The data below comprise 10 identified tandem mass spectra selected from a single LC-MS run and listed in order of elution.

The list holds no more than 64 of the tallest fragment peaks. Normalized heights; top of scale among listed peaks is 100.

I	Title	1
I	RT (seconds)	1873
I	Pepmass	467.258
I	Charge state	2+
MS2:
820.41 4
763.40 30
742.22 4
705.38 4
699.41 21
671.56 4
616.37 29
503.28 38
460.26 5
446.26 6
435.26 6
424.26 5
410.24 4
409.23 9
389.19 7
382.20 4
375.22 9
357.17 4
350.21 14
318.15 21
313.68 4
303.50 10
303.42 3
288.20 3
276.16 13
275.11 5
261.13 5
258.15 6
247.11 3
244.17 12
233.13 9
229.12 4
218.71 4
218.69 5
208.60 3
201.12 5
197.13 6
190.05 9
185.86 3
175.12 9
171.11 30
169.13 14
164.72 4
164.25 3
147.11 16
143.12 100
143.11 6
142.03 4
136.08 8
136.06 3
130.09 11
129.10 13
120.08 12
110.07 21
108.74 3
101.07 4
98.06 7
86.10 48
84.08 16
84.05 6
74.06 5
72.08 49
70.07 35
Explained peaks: 72.08 is imm V | 84.05 is imm E-H2O | 84.08 is imm K-NH3 | 86.10 is imm L/I | 129.10 is y1-H2O | 130.09 is y1-NH3 | 143.12 is a2 | 147.11 is y1 | 171.11 is b2 | 201.12 is int. VE-CO | 229.12 is int. VE | 233.13 is int. M[Oxidation]I-CO | 247.11 is int. VM[Oxidation] | 258.15 is y2-H2O | 261.13 is int. M[Oxidation]I | 276.16 is y2 | 318.15 is b3 | 375.22 is y3 | 389.19 is int. M[Oxidation]IGA | 424.26 is b5-CH4SO | 435.26 is precursor-CH4SO++ | 446.26 is y4 | 503.28 is y5 | 616.37 is y6 | 699.41 is y7-CH4SO | 763.40 is y7
Leading candidate: AVM[Oxidation]IGAVEK [high]
Species: Drosophila melanogaster
Observed mass: 932.501 Da

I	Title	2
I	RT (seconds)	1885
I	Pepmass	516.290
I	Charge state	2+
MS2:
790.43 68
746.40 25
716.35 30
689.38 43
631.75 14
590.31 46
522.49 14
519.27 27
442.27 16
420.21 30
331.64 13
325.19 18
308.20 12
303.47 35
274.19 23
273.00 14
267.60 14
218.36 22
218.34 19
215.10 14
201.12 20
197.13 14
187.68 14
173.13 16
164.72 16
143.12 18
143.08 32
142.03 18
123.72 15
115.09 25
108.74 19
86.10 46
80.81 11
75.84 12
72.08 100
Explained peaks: 72.08 is imm V | 115.09 is a2 | 143.08 is b2 | 173.13 is int. VT-CO | 201.12 is int. VT | 325.19 is b4-H2O | 420.21 is y4 | 442.27 is b5 | 519.27 is y5 | 590.31 is y6 | 689.38 is y7 | 790.43 is y8
Leading candidate: AAVTVAVTGDK [high]
Species: Drosophila melanogaster
Observed mass: 1030.565 Da

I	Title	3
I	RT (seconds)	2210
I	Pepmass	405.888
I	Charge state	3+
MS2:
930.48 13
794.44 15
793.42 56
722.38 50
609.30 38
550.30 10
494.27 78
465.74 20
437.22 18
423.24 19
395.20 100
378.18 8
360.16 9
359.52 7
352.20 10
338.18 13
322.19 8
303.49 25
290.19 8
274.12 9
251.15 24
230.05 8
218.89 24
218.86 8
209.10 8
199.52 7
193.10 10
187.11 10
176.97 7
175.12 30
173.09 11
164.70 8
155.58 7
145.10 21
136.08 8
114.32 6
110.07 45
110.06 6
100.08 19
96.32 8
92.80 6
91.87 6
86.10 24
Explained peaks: 86.10 is imm L/I | 110.07 is imm H | 136.08 is imm Y | 145.10 is a2 | 173.09 is b2 | 175.12 is y1 | 209.10 is int. HA | 251.15 is int. LH | 322.19 is int. LHA | 338.18 is y2 | 378.18 is y3-NH3 | 395.20 is y3 | 423.24 is b4 | 437.22 is int. HAID | 465.74 is y8++ | 494.27 is b5 | 609.30 is y5 | 722.38 is b7 | 793.42 is y7 | 930.48 is y8
Leading candidate: ATLHAIDVGYR [high]
Observed mass: 1214.642 Da

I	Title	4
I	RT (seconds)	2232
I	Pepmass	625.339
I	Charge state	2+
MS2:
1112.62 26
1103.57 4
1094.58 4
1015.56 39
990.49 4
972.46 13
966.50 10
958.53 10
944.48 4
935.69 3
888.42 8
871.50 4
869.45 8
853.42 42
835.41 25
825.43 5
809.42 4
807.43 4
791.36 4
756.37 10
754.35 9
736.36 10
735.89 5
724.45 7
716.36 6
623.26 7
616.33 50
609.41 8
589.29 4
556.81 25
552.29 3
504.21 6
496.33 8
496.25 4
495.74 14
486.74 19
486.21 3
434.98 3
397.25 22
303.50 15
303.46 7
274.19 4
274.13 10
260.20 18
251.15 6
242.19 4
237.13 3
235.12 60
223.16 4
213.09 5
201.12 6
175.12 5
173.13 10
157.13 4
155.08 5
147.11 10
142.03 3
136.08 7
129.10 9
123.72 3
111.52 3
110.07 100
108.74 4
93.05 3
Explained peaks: 110.07 is imm H | 129.10 is y1-H2O | 147.11 is y1 | 155.08 is int. PG | 223.16 is int. HI-CO | 235.12 is b2 | 242.19 is y2-H2O | 251.15 is int. HI | 260.20 is y2 | 274.13 is b3-H2O | 397.25 is y3 | 486.74 is b9-H2O++ | 495.74 is b9++ | 496.33 is y4 | 504.21 is int. PGSFD | 552.29 is b10++ | 556.81 is y10++ | 609.41 is y5 | 616.33 is precursor-H2O++ | 623.26 is b6-H2O | 724.45 is y6 | 736.36 is b7-H2O | 754.35 is b7 | 825.43 is a8 | 835.41 is b8-H2O | 853.42 is b8 | 871.50 is y7 | 958.53 is y8 | 972.46 is b9-H2O | 990.49 is b9 | 1015.56 is y9 | 1094.58 is y10-H2O | 1103.57 is b10 | 1112.62 is y10
Leading candidate: HPGSFDIVHIK [high]
Species: Drosophila melanogaster
Observed mass: 1248.663 Da

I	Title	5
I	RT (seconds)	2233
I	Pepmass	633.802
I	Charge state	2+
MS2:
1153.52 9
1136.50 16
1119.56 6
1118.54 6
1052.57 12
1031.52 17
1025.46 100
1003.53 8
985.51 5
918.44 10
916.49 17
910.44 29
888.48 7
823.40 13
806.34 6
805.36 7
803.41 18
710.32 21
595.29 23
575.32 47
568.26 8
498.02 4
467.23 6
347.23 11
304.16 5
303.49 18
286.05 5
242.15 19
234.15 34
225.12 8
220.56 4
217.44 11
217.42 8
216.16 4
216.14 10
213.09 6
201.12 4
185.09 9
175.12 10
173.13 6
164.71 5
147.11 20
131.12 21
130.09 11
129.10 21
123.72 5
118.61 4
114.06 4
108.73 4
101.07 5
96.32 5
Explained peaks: 101.07 is imm Q | 175.12 is y1 | 225.12 is b2-NH3 | 242.15 is b2 | 304.16 is y2 | 467.23 is y3 | 568.26 is y9-H2O++ | 595.29 is y4 | 710.32 is y5 | 823.40 is y6 | 910.44 is y7 | 1025.46 is y8 | 1136.50 is y9-NH3 | 1153.52 is y9
Leading candidate: LQDSLDQYER [high]
Species: Drosophila melanogaster
Observed mass: 1265.589 Da

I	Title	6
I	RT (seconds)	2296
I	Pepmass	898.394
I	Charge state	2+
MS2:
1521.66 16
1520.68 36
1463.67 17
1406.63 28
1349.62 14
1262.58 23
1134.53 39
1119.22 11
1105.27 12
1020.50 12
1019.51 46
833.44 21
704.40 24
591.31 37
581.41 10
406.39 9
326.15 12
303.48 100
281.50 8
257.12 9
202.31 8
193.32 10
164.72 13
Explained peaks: 326.15 is b5-CH4SO | 591.31 is y5 | 704.40 is y6 | 833.44 is y7 | 1019.51 is y9 | 1134.53 is y10 | 1262.58 is y11 | 1349.62 is y12 | 1406.63 is y13 | 1463.67 is y14 | 1520.68 is y15
Leading candidate: AGM[Oxidation]GGGSQDGEEISDLTR [high]
Observed mass: 1794.773 Da

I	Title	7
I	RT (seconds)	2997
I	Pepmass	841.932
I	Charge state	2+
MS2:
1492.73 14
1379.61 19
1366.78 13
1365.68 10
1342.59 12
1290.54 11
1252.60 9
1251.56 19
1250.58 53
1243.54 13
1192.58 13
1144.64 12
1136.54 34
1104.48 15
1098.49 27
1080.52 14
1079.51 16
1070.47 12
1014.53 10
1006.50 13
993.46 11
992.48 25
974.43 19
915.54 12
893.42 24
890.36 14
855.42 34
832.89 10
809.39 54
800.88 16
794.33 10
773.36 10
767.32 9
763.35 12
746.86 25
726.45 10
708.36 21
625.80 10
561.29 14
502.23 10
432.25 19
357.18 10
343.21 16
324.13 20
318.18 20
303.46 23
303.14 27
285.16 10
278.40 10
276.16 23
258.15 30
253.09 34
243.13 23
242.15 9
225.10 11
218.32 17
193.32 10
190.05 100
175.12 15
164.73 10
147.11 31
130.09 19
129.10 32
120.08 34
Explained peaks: 129.10 is y1-H2O | 130.09 is y1-NH3 | 147.11 is y1 | 225.10 is a2 | 253.09 is b2 | 318.18 is y3 | 324.13 is b3 | 726.45 is y7-CH4SO | 893.42 is b8 | 1006.50 is b9 | 1365.68 is b12
Leading candidate: DHADQNIVIM[Oxidation]LVGNK [high]
Species: Drosophila melanogaster
Observed mass: 1681.849 Da

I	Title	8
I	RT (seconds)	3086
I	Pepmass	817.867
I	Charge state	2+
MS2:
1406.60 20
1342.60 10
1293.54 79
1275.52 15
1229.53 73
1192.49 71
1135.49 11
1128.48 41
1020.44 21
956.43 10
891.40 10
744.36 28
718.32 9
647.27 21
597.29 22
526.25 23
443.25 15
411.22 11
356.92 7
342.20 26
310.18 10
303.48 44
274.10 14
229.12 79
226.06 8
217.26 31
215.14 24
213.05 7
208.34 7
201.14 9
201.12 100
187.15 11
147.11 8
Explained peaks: 147.11 is y1 | 187.15 is int. IT-CO | 201.12 is a2 | 215.14 is int. IT | 229.12 is b2 | 274.10 is int. TGD | 310.18 is y2 | 342.20 is b3 | 411.22 is y3 | 443.25 is b4 | 526.25 is y4 | 597.29 is y5 | 647.27 is y11++ | 744.36 is b7 | 891.40 is y7 | 956.43 is y8-CH4SO | 1020.44 is y8 | 1128.48 is y10-CH4SO | 1192.49 is y10 | 1229.53 is y11-CH4SO | 1275.52 is y11-H2O | 1293.54 is y11 | 1406.60 is y12
Leading candidate: DIITGDEM[Oxidation]FADTYK [high]
Observed mass: 1633.719 Da

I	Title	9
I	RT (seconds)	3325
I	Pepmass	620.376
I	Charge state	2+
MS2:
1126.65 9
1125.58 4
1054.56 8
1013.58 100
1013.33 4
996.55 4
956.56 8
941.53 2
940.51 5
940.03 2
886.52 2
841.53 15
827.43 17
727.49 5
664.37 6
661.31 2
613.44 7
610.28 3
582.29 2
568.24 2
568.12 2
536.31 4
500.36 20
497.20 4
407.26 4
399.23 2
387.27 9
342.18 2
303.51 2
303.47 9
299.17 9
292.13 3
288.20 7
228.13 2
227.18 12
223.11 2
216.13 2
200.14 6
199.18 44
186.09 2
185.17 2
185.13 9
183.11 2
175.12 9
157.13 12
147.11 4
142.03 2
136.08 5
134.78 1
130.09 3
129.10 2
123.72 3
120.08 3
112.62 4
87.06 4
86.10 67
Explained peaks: 86.10 is imm L/I | 87.06 is imm N | 175.12 is y1 | 199.18 is a2 | 200.14 is int. NI-CO | 227.18 is b2 | 228.13 is int. NI | 288.20 is y2 | 342.18 is int. NNI | 387.27 is y3 | 399.23 is b4 | 500.36 is y4 | 610.28 is b6-NH3 | 613.44 is y5 | 727.49 is y6 | 841.53 is y7 | 956.56 is y8 | 996.55 is y9-NH3 | 1013.58 is y9 | 1126.65 is y10
Leading candidate: LLGDNNILVLR [high]
Species: Drosophila melanogaster
Observed mass: 1238.737 Da
Likely also present: LANLYQEFIK (2+, m/z 619.84): 147.11 is y1 | 185.13 is b2 | 299.17 is b3 | 407.26 is y3 | 536.31 is y4 | 664.37 is y5 | 827.43 is y6 | 940.51 is y7 | 1054.56 is y8

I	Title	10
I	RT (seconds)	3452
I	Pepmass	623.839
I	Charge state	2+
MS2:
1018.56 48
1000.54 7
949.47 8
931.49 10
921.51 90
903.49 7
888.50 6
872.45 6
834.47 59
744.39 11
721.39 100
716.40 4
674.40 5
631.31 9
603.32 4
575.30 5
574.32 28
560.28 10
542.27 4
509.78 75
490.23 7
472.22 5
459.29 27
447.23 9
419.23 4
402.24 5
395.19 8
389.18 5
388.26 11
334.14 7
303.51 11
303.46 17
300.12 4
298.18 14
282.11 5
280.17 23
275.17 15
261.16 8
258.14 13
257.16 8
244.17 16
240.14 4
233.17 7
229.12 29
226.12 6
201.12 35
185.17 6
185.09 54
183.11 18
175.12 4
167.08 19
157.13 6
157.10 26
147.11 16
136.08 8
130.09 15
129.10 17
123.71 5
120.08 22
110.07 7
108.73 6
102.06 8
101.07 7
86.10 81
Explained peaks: 86.10 is imm L/I | 101.07 is imm Q | 120.08 is imm F | 129.10 is y1-H2O | 130.09 is y1-NH3 | 147.11 is y1 | 157.10 is int. PS-CO | 167.08 is int. PS-H2O | 185.09 is int. PS | 201.12 is a2 | 229.12 is b2 | 233.17 is int. IF-CO | 257.16 is y2-H2O | 258.14 is y2-NH3 | 261.16 is int. IF | 275.17 is y2 | 282.11 is int. DPS-H2O | 298.18 is a3 | 300.12 is int. DPS | 334.14 is int. FDA | 388.26 is y3 | 395.19 is b4-H2O | 447.23 is int. IFDA | 459.29 is y4 | 509.78 is y9++ | 574.32 is y5 | 631.31 is int. PSIFDA | 721.39 is y6 | 834.47 is y7 | 903.49 is y8-H2O | 921.51 is y8 | 1000.54 is y9-H2O | 1018.56 is y9
Leading candidate: LDPSIFDALQK [high]
Species: Drosophila melanogaster
Observed mass: 1245.663 Da

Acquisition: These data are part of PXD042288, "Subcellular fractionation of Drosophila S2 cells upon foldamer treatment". The sample originates from Drosophila melanogaster. Conditions of this sample: material: cultured cells; medium: Schneider's Drosophila medium; time: 48 h. The proteins were cleaved with trypsin. Peptides were fragmented with HCD and the spectra were recorded on Q Exactive HF.